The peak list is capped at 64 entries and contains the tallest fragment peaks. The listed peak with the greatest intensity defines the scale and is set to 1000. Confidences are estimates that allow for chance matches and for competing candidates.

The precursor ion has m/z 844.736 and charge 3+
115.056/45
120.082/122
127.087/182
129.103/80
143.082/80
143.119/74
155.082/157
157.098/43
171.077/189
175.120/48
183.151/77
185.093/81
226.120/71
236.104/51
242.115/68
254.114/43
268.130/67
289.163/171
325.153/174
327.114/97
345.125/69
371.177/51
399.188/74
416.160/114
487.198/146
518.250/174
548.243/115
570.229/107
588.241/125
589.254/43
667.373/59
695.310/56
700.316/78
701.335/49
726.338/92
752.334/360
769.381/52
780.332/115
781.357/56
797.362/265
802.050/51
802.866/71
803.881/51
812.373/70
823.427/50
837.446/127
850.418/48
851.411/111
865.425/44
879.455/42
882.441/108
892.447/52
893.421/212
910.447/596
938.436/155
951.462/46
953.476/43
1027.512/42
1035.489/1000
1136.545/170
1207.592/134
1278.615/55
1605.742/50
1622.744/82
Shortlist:
* PIC[Carbamidomethyl]GPSNAIPSC[Carbamidomethyl]AATPSVGFGSDNR | very likely, 90%
Modified residues: carbamidomethylation on C3 and carbamidomethylation on C12 | Chemical formula: C105H166N32O37S2
Ions assigned:
115.056/45 unknown
120.082/122 imm F
127.087/182 internal-GP-28
129.103/80 internal-VG-28
143.082/80 internal-AA
143.119/74 unknown
155.082/157 internal-GP
157.098/43 internal-VG
171.077/189 unknown
175.120/48 y1
183.151/77 a2
185.093/81 internal-PS
226.120/71 unknown
236.104/51 unknown
242.115/68 internal-GPS
254.114/43 unknown
268.130/67 unknown
289.163/171 y2
325.153/174 unknown
327.114/97 internal-PSC[Carbamidomethyl]-18
345.125/69 internal-PSC[Carbamidomethyl]
371.177/51 b3
399.188/74 unknown
416.160/114 internal-PSC[Carbamidomethyl]A
487.198/146 internal-PSC[Carbamidomethyl]AA
518.250/174 y10^2
548.243/115 y5
570.229/107 unknown
588.241/125 unknown
589.254/43 unknown
667.373/59 unknown
695.310/56 y6
700.316/78 unknown
701.335/49 unknown
726.338/92 b7
752.334/360 y7
769.381/52 unknown
780.332/115 b8-17
781.357/56 unknown
797.362/265 b8
802.050/51 unknown
802.866/71 y16-18^2
803.881/51 unknown
812.373/70 y24^3
823.427/50 unknown
837.446/127 unknown
850.418/48 unknown
851.411/111 y8
865.425/44 unknown
879.455/42 unknown
882.441/108 unknown
892.447/52 b9-18
893.421/212 b9-17
910.447/596 b9
938.436/155 y9
951.462/46 unknown
953.476/43 unknown
1027.512/42 unknown
1035.489/1000 y10
1136.545/170 y11
1207.592/134 y12
1278.615/55 y13
1605.742/50 unknown
1622.744/82 y16

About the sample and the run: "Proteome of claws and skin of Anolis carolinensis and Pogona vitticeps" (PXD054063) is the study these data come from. The study's record names Anolis carolinensis and Pogona vitticeps. Recorded for this sample: material: back skin. Enzymatic digestion was performed using trypsin. For these measurements the instrument was Orbitrap Exploris 480 and fragmentation was done by HCD.